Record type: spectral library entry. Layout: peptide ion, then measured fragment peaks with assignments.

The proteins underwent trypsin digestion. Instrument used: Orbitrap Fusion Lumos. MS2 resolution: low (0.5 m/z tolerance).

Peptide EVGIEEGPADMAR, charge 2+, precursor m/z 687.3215
975.50: 100 y(9)
717.40: 66 y(7)
1145.56: 57 y(11)
846.44: 51 y(8)
660.39: 32 y(6)
353.26: 19
957.48: 17 y(9)-H2O
928.53: 12
678.78: 11
286.18: 11 b(3)
1088.58: 11 y(10)
201.17: 10 a(2)
377.30: 10 y(3)
828.41: 10 y(8)-H2O
871.59: 10
910.87: 9
381.24: 9 b(4)-H2O
831.89: 8
647.85: 8
615.37: 8
939.49: 7
1130.56: 7
371.27: 7 a(4)
801.50: 7
669.28: 7
897.53: 7
492.29: 7 y(4)
639.32: 6 b(6)-H2O
651.40: 6
563.44: 6 y(5)
643.58: 6
807.53: 6
528.28: 6 b(5)
727.43: 6
919.56: 6
815.52: 6
631.41: 5
869.56: 5
835.44: 5
699.46: 5 y(7)-H2O
779.54: 5
1365.76: 5
634.17: 5
654.36: 5
773.40: 5
649.00: 5
1127.62: 5 y(11)-H2O
211.19: 5 b(2)-H2O
571.39: 5
628.70: 5
887.76: 5
1031.48: 5
268.14: 5 b(3)-H2O
658.35: 5
429.30: 4
229.15: 4
743.57: 4
590.53: 4
819.50: 4
760.16: 4
763.48: 4
474.10: 4
1083.59: 4
876.62: 4
How sure: very high, 99%

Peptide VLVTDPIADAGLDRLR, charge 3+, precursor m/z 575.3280
756.53: 100 y(14) 2+
599.01: 82 y(11) 2+
707.17: 60 y(13) 2+
813.22: 16 y(15) 2+
656.49: 15 y(12) 2+
213.32: 12 b(2)
185.30: 12 a(2)
401.06: 10 y(7) 2+
747.70: 5 y(14)-H2O 2+
800.49: 5 y(7)
590.44: 4
444.47: 4 y(3)
712.44: 3 y(6)-NH3
462.35: 2
969.54: 2 y(9)-NH3
547.38: 2
399.90: 2 y(11) 3+
312.38: 2
334.29: 2
698.23: 2
493.84: 2
397.36: 1
458.39: 1
498.67: 1
783.46: 1
647.73: 1
557.40: 1
536.63: 1
986.56: 1
898.49: 1
428.33: 1
530.35: 1
550.48: 1
504.35: 1
1179.71: 1
How sure: very high, 99%

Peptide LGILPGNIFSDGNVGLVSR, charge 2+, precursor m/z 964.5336
1531.77: 100 y(15)
1150.58: 54 y(11)
801.56: 38 y(8)
1003.61: 35 y(10)
766.67: 25 y(15) 2+
284.21: 17 b(3)
916.61: 16 y(9)
1263.76: 13 y(12)
1434.76: 13 y(14)
354.24: 11
1513.90: 9 y(15)-H2O
823.09: 9 y(16) 2+
1377.77: 8 y(13)
269.16: 7
1133.57: 4 y(11)-NH3
823.77: 4
529.38: 4
239.18: 3
552.31: 3
942.44: 3
382.31: 3
620.37: 3
648.31: 3 b(7)-NH3
630.48: 2 y(6)
1360.64: 2 y(13)-NH3
531.20: 2
901.49: 2
1644.86: 2 y(16)
512.37: 2
493.47: 2 y(10)-H2O 2+
1050.52: 2
880.62: 2
1035.45: 2
771.49: 2
369.36: 2
285.35: 2
1160.49: 2
731.36: 2
757.84: 2
790.69: 2
778.56: 2 b(8)
981.81: 2
1077.39: 2
1487.70: 2
671.30: 2
1183.00: 2
874.51: 2
956.66: 2
262.17: 2 y(2)
468.20: 2
711.39: 2
501.36: 2
1390.56: 2
795.34: 2
1047.53: 2
848.32: 2
1347.89: 2
399.19: 2
1127.64: 2 b(11)
551.34: 2
1163.70: 1
898.45: 1
1253.16: 1
1699.91: 1
How sure: very high, 99%

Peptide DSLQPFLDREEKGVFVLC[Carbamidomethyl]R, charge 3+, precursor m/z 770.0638
933.75: 100
933.12: 66 y(15) 2+
997.32: 19 y(16) 2+
988.31: 16
659.52: 13
924.82: 12 y(15)-NH3 2+
697.28: 11 y(11) 2+
884.82: 8 y(14) 2+
850.57: 7 y(7)
622.76: 7 y(15) 3+
298.32: 6 b(3)-H2O
694.53: 6 y(5)
811.22: 5 y(13) 2+
978.68: 5 y(8)
1015.59: 5
1053.89: 4 y(17) 2+
887.67: 4
754.72: 3 y(12) 2+
752.49: 3
316.31: 3 b(3)
903.20: 2
1172.61: 2
793.59: 2 y(6)
758.53: 2 b(13) 2+
333.35: 2
242.35: 2
915.71: 2
586.54: 2
1072.62: 2
1107.67: 2
547.45: 2
763.73: 2
1236.67: 2
444.37: 2
691.47: 2
911.27: 2
760.75: 2
831.52: 2
1039.52: 2
1036.79: 2
876.41: 2
1189.68: 1
979.75: 1 y(8) M+1
1028.53: 1
1115.69: 1
203.28: 1
175.31: 1
918.58: 1
959.67: 1
1224.65: 1
1046.68: 1
448.42: 1
945.65: 1
1110.57: 1
764.72: 1
1201.69: 1 b(10)
731.55: 1
1126.65: 1
1330.68: 1
963.49: 1
1143.70: 1
1088.58: 1
745.73: 1
1318.72: 1
How sure: very high, 99%

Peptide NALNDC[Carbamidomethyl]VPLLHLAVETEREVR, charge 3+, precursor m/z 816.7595
831.76: 100 y(14) 2+
1075.83: 94 y(18) 2+
961.32: 45 y(16) 2+
1018.81: 44 y(17) 2+
1132.34: 29 y(19) 2+
807.69: 26
881.32: 21 y(15) 2+ or b(16) 2+
1067.71: 14
1080.20: 13
1066.92: 10 y(18)-H2O 2+ or y(18)-NH3 2+
1001.62: 8
1260.77: 8
1172.87: 8
299.24: 8 b(3)
823.25: 7
670.12: 7
1009.54: 6
1123.78: 6
1117.86: 6
799.53: 5
886.36: 5
952.70: 5
1137.83: 5
1058.26: 5
186.11: 5 b(2)
726.67: 5 y(12) 2+
554.95: 4
1101.70: 4
811.14: 4
872.60: 4
1022.93: 4
729.46: 4
789.48: 4 y(6)
679.42: 4
776.50: 4
931.33: 4
1045.46: 4
1088.68: 4
1201.77: 4 y(10)
1028.78: 3
630.52: 3
901.36: 3
699.56: 3
969.62: 3
687.34: 3
947.52: 3
772.62: 3
1184.68: 3
1244.76: 3
943.42: 3
274.23: 3 y(2)
766.93: 3
785.59: 3
158.10: 3
600.44: 3
1338.79: 3 y(11)
1110.49: 3 b(10)
672.48: 3
1140.61: 3
1036.60: 3
974.71: 3
770.52: 3
1099.53: 3
890.54: 3
How sure: very high, 99%

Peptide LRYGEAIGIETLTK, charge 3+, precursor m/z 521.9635
690.37: 100 b(6)
761.48: 91 y(7)
591.33: 31 y(5)
860.46: 25 b(8)
619.43: 21 b(5)
803.53: 15 b(7)
704.42: 13 y(6)
662.40: 12 a(6)
462.34: 11 y(4)
775.48: 10 a(7)
573.43: 6 y(5)-H2O
388.48: 6
345.78: 5 b(6) 2+
874.60: 5 y(8)
496.46: 4
331.73: 4
673.41: 4 b(6)-NH3
743.52: 3
248.15: 3 y(2)
171.05: 3
843.56: 3
640.06: 3
747.35: 3
379.71: 3
725.73: 3
832.60: 3
484.38: 3
514.10: 3
361.37: 3 y(3)
599.89: 2
646.08: 2
437.80: 2 y(8) 2+
486.42: 2
577.41: 2
973.60: 2 b(9)
583.35: 2
353.02: 2
401.22: 2
669.31: 2
323.35: 2
413.42: 2
383.18: 2
558.48: 2
270.23: 2 b(2)
569.18: 2
672.36: 2 b(6)-H2O
501.76: 2
697.36: 2
512.95: 2
412.02: 2
615.36: 2
427.47: 2
381.37: 2
503.16: 2
676.47: 2
945.57: 2 y(9)
404.57: 2
490.33: 2 b(4)
596.72: 2
578.38: 1
497.62: 1
611.63: 1
804.46: 1 b(7) M+1
157.12: 1
How sure: very high, 99%